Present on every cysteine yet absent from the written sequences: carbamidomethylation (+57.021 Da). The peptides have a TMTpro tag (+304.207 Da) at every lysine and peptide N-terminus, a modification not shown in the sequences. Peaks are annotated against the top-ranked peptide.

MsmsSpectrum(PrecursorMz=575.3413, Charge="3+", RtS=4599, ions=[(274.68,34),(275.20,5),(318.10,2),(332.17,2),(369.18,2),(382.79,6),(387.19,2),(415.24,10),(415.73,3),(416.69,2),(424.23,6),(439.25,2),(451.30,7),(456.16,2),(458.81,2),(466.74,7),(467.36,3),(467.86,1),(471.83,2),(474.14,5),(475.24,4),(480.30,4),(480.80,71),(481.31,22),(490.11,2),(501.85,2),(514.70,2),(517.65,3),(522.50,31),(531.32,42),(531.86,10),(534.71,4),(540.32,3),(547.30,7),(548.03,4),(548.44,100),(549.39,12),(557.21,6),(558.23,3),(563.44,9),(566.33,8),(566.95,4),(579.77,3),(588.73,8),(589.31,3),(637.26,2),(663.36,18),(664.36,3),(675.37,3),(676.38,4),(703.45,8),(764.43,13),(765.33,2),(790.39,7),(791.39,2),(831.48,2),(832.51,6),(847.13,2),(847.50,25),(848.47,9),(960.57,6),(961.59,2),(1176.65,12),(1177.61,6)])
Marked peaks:
mz,ion
274.68,y(2) 2+
332.17,y(3) 2+
382.79,y(4) 2+
415.24,b(6)-H2O 2+
424.23,b(6) 2+
451.30,y(1)
480.80,b(7) 2+
522.50,b(8)-H2O 2+
531.32,b(8) 2+
548.44,y(2)
549.39,y(2) iso1
579.77,b(9)-H2O 2+
663.36,y(3)
664.36,y(3) iso1
703.45,b(4)
764.43,y(4)
765.33,y(4) iso1
790.39,b(5)
791.39,b(5) iso1
847.50,b(6)
848.47,b(6) iso1
960.57,b(7)
961.59,b(7) iso1
1176.65,b(9)
1177.61,b(9) iso1
Interpretation: GIDLSGITDPK
P(correct): 99%
PTMs: only the fixed ones | Formula: C64[13C]14H132N14[15N]4O24 | Backbone bonds with an ion: 7 of 10 | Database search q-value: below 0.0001 | Source protein: DNA polymerase III subunit alpha (KY5_2042c, A0A291Q5I5) | Position in protein: 487-497 | Observed mass: 1723.002 Da | Residues whose order the peaks leave open: G1-L4

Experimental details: The specimen is from Streptomyces formicae. Conditions of this sample: material: whole-cell biomass; medium: SFM agar; time: 5 days growth. For digestion, trypsin was used. Which instrument and fragmentation? Orbitrap Eclipse and CID. MS2 resolution: low (0.5 m/z tolerance).